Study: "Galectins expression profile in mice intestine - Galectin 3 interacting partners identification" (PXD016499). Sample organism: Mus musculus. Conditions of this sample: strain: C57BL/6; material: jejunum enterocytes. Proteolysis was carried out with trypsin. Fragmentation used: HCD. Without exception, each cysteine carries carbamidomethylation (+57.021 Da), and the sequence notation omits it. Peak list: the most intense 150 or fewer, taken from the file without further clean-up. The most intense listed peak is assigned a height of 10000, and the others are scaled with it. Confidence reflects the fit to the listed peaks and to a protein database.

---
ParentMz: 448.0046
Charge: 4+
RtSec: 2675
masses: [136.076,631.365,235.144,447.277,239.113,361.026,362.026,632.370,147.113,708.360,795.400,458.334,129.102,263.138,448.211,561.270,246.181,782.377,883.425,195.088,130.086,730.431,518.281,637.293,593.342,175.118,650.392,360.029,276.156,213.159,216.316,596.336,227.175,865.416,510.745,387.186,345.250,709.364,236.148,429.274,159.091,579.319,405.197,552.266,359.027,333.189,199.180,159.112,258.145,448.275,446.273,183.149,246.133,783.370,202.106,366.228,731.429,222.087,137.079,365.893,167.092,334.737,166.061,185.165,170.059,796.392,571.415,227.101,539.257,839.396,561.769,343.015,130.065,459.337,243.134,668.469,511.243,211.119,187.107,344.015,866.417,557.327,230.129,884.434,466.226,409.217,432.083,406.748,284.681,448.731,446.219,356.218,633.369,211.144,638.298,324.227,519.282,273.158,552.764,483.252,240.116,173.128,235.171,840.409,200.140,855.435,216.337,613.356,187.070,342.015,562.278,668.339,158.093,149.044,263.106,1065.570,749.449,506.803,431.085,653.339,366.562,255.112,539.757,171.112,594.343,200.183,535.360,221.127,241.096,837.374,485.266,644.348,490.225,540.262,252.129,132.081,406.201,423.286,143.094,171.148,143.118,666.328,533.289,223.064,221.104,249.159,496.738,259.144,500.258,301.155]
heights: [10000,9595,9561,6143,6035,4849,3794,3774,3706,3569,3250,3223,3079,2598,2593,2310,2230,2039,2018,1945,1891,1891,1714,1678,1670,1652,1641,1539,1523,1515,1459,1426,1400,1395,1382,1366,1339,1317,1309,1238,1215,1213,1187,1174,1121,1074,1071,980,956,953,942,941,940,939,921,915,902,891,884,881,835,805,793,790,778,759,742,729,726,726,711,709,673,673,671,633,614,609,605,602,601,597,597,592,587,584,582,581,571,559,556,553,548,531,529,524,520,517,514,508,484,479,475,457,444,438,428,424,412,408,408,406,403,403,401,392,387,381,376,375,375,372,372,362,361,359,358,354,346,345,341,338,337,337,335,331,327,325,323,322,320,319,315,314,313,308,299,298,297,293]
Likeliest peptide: THPGNRDLETPIIVVK (0.99)
Mods: none
Intensity explained: 19%
Protein: Villin-1 (Vil1, Q62468)
Location: 684-699
Organism: Mus musculus
Peaks accounted for:
239.113 → b2
147.113 → y1
458.334 → y4
129.102 → y1-H2O
561.270 → b10 2+
246.181 → y2
130.086 → y1-NH3
510.745 → b9 2+
345.250 → y3
552.266 → b10-H2O 2+
334.737 → y6 2+
571.415 → y5
561.769 → b10 2+ iso1
459.337 → y4 iso1
668.469 → y6
511.243 → b9 2+ iso1
211.119 → a2
446.219 → b8 2+
552.764 → b10-H2O 2+ iso1
240.116 → b2 iso1
173.128 → y3 2+
221.104 → b2-H2O
Likely co-fragmented peptide: KPEQIVDFLKK [z=3] - b4 483.252, y4 535.360, b5 596.336, y6 749.449